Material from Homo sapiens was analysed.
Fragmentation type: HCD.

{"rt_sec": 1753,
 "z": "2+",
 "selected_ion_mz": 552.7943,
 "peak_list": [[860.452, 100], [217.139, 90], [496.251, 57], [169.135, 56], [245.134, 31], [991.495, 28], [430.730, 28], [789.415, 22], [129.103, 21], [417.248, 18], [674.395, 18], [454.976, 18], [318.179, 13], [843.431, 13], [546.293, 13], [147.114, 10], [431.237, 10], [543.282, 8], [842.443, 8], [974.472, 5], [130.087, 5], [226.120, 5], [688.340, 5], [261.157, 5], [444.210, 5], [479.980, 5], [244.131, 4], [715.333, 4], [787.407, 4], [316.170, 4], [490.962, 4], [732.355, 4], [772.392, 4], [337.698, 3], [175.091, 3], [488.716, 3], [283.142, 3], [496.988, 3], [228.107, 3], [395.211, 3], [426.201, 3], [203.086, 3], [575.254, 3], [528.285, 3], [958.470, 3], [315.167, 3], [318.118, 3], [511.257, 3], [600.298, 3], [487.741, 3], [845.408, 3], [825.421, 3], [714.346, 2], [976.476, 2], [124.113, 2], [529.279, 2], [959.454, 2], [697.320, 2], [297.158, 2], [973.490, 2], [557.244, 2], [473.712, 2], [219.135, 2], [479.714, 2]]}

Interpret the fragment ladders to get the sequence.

With a charge of 2+, the precursor at m/z 552.7943 amounts to 1103.574 Da as a neutral molecule.

Stepping through the y ions from the C-terminus, beginning from water plus a proton (19.018):
y1 147.114: +128.096 = K
y2 261.157: +114.043 = N
y3 318.179: +57.022 = G
y4 417.248: +99.069 = V
y5 546.293: +129.045 = E
y7 789.415: +243.122 = a gap that may be D + K, or R + S (this step gives no order)
y8 860.452: +71.037 = A
y9 991.495: +131.043 = M
The last y ion falls 113.09 short of MH+, which corresponds to L/I

Start at 1.007 (a proton) and follow the b series from the N-terminus:
b2 245.134: +244.127 = a gap that may be F + P, or L/I + M (this step gives no order)
b3 316.170: +71.036 = A
b ion 688.340: +372.170 = maybe W + W
b ion 787.407: +99.067 = V
b ion 958.470: +171.063 = a gap that may be G + N (this step gives no order)
Delta (MH+ - H2O - last b): 128.10 = K

These singly charged ions give only part of the sequence: LMA[gap 243.122]EVGNK. Any L could be I.

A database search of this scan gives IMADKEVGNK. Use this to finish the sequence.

DK accounts for the 243.122 gap (calc. 243.122).
Peptide mass: 1103.564 Da (calculated).

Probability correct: 0.99
Peak assignments:
ion	m/z
y8+	860.452
a2+	217.139
y9++	496.251
b2+	245.134
y9+	991.495
y8++	430.730
y7+	789.415
y1-H2O+	129.103
y4+	417.248
y3+	318.179
y8-NH3+	843.431
y5+	546.293
y1+	147.114
y8-H2O+	842.443
y9-NH3+	974.472
y1-NH3+	130.087
b6+	688.340
y2+	261.157
int(ADKE)	444.210
y2-NH3+	244.131
b7+	787.407
b3+	316.170
y7-NH3+	772.392
y6++	337.698
int(MA-CO)	175.091
y7++	395.211
int(MA)	203.086
y5-H2O+	528.285
b9+	958.470
int(ADK)	315.167
y9-NH3++	487.741
y9-H2O+	973.490